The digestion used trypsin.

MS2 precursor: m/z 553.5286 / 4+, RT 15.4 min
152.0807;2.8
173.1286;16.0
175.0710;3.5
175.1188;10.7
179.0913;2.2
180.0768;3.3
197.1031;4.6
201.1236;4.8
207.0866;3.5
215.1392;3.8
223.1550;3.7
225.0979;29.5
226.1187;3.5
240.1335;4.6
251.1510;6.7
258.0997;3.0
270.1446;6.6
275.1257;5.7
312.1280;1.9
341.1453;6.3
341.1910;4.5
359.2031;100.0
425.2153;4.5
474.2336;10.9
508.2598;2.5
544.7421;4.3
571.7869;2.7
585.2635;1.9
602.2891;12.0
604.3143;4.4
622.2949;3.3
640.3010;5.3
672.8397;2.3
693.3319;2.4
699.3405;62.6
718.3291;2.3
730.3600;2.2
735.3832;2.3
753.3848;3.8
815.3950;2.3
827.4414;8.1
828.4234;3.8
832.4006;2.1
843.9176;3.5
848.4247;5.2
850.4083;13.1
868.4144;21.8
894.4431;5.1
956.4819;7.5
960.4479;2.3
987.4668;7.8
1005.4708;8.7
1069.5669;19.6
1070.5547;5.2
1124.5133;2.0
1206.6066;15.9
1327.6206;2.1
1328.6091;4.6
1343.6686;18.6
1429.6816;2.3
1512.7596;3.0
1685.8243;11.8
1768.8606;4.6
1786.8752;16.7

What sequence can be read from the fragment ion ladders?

The 4+ precursor at m/z 553.5286 corresponds to a neutral mass of 2210.085 Da.

y series (read from the C-terminus; start 19.018, water plus a proton):
y1 175.1188: +156.1010 = R
y3 359.2031: +184.0843 = tentatively P + S, order unknown
y4 474.2336: +115.0305 = D
y5 602.2891: +128.0555 = Q
y6 699.3405: +97.0514 = P
y7 827.4414: +128.1009 = K
y8 956.4819: +129.0405 = E
y9 1069.5669: +113.0850 = L/I
y10 1206.6066: +137.0397 = H
y11 1343.6686: +137.0620 = H
y 1685.8243: +342.1557 = an unresolved gap
y 1786.8752: +101.0509 = T
Gap between the last y ion and the whole peptide (MH+): 424.22 = an unresolved gap

For the b series, read from the N-terminus and start from a proton (1.007):
b2 225.0979: +224.0906 = tentatively H + S, order unknown
b3 312.1280: +87.0301 = S
b4 425.2153: +113.0873 = L/I
b 640.3010: +215.0857 = tentatively N + T, or Q + S, order unknown
b 753.3848: +113.0838 = L/I
b 868.4144: +115.0296 = D
b 1005.4708: +137.0564 = H
b 1512.7596: +507.2888 = an unresolved gap

Across the two ladders, b 640.3010 to the complement of y 1685.8243: 114.03 = maybe N, or G + G

From these steps alone: {224.0906}SLT{114.03}LDHHLEKPQD{184.0843}R. L stands for leucine or isoleucine, which have the same mass.

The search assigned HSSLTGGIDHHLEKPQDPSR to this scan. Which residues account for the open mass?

HS weighs 224.091, for the gap of 224.0906.
GG weighs 114.043, for the gap of 114.03.
PS weighs 184.085, for the gap of 184.0843.
Whole peptide: calculated 2210.083 Da, measured 2210.085.

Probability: 0.99
What each peak is: int SL-CO = 173.1286; int SS = 175.0710; y1 = 175.1188; a2 = 197.1031; int SL = 201.1236; b2-H2O = 207.0866; int LT = 215.1392; int HL-CO = 223.1550; b2 = 225.0979; int PQ = 226.1187; int HL = 251.1510; int HH = 275.1257; b3 = 312.1280; int PQD = 341.1453; y3-H2O = 341.1910; y3 = 359.2031; b4 = 425.2153; y4 = 474.2336; b5-H2O = 508.2598; y5-NH3 = 585.2635; y5 = 602.2891; b7-H2O = 622.2949; b7 = 640.3010; y6 = 699.3405; b8-H2O = 735.3832; b8 = 753.3848; y7 = 827.4414; b9-H2O = 850.4083; b9 = 868.4144; y8 = 956.4819; b10-H2O = 987.4668; b10 = 1005.4708; y9 = 1069.5669; b11-H2O = 1124.5133; y10 = 1206.6066; y11 = 1343.6686; b14 = 1512.7596; y15 = 1685.8243; y16-H2O = 1768.8606; y16 = 1786.8752